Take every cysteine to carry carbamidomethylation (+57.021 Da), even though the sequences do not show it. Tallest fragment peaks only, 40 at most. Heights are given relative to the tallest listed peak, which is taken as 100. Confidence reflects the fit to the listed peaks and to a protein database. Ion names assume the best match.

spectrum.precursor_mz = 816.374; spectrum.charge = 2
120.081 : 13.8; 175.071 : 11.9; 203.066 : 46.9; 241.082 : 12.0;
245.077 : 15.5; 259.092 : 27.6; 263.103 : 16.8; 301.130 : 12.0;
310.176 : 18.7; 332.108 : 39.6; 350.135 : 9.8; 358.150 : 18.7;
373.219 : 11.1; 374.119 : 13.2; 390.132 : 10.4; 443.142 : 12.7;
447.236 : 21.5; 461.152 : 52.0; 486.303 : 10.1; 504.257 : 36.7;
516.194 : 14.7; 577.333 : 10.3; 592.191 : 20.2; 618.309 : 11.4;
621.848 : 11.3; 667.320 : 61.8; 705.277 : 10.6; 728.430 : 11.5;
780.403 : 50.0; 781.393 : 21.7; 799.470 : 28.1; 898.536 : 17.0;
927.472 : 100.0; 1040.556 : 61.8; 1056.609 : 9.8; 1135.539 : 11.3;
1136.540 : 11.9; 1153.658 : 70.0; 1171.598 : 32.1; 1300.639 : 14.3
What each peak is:
| m/z | ion |
|---|---|
| 310.18 | y2 |
| 447.24 | y3 |
| 504.26 | y4 |
| 667.32 | y5 |
| 780.40 | y6 |
| 927.47 | y7 |
| 1040.56 | y8 |
| 1171.60 | y9 |
| 1300.64 | y10 |
| 203.07 | b2 |
| 332.11 | b3 |
| 461.15 | b4 |
| 592.19 | b5 |
| 705.28 | b6 |
| 443.14 | b4-H2O |
| 175.07 | a2 |
| 241.08 | int EE-H2O |
| 245.08 | int DE |
| 259.09 | int EE |
| 301.13 | int HY |
| 358.15 | int YGH |
| 374.12 | int DEE |
| 390.13 | int EEM |
| 120.08 | immonium F |
Proposed peptide: SDEEMLFIYGHYK [0.99]
PTMs: none
Monoisotopic mass: 1630.7337 Da
Bond coverage: 10 of 12
Source protein: Acyl-CoA-binding protein (DBI, P07108)
Protein's organism: Homo sapiens
Precursor neutral mass: 1630.733 Da

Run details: Sample origin: Homo sapiens. Experimental condition: run type: fraction series; strain: Hep3B; material: cells; health: hepatocellular carcinoma; method: Q Exactive, data-dependent LC-MS/MS; fraction: fraction 3. Fragmentation | HCD.